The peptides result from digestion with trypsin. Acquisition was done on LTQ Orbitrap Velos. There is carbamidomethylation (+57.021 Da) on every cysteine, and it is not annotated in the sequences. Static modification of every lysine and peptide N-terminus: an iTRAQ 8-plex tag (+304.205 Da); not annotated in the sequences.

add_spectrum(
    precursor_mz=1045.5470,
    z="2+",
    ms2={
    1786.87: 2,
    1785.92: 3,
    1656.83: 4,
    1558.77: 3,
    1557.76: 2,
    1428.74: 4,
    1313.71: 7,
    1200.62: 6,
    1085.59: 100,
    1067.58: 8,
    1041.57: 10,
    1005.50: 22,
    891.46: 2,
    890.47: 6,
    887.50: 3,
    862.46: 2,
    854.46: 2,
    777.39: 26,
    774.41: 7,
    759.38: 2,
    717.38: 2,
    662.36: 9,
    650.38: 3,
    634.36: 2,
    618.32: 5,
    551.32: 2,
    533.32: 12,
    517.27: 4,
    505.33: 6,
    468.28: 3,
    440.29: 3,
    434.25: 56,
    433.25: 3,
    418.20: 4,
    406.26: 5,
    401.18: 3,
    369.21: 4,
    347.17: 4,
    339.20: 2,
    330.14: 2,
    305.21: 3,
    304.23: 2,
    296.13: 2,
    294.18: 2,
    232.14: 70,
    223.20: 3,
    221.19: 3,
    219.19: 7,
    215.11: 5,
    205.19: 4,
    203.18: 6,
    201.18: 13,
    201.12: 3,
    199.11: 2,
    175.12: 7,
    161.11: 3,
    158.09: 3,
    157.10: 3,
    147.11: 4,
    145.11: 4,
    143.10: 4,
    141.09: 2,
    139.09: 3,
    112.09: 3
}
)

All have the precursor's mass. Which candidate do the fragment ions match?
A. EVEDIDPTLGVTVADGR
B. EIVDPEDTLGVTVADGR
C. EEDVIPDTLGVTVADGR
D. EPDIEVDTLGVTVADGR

A, which is EVEDIDPTLGVTVADGR. Ion matches (b and y): 21 for A, 11 for B, 15 for C and 11 for D.

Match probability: 0.99
Assignments:
| m/z | ion |
|---|---|
| 112.09 | Imm-R-NH3 |
| 157.10 | int(GV) |
| 158.09 | y1-NH3 |
| 175.12 | y1 |
| 199.11 | int(PT) |
| 201.12 | int(VT) |
| 215.11 | y2-NH3 |
| 232.14 | y2 |
| 330.14 | y3-NH3 |
| 347.17 | y3 |
| 369.21 | int(PTLG) |
| 401.18 | y4-NH3 |
| 406.26 | a1 |
| 418.20 | y4 |
| 434.25 | b1 |
| 468.28 | int(PTLGV) |
| 505.33 | a2 |
| 517.27 | y5 |
| 533.32 | b2 |
| 618.32 | y6 |
| 634.36 | a3 |
| 662.36 | b3 |
| 717.38 | y7 |
| 759.38 | b4-H2O |
| 774.41 | y8 |
| 777.39 | b4 |
| 887.50 | y9 |
| 890.47 | b5 |
| 1005.50 | b6 |
| 1067.58 | y11-H2O |
| 1085.59 | y11 |
| 1200.62 | y12 |
| 1313.71 | y13 |
| 1428.74 | y14 |
| 1557.76 | y15 |
| 1558.77 | y15 13C |
| 1656.83 | y16 |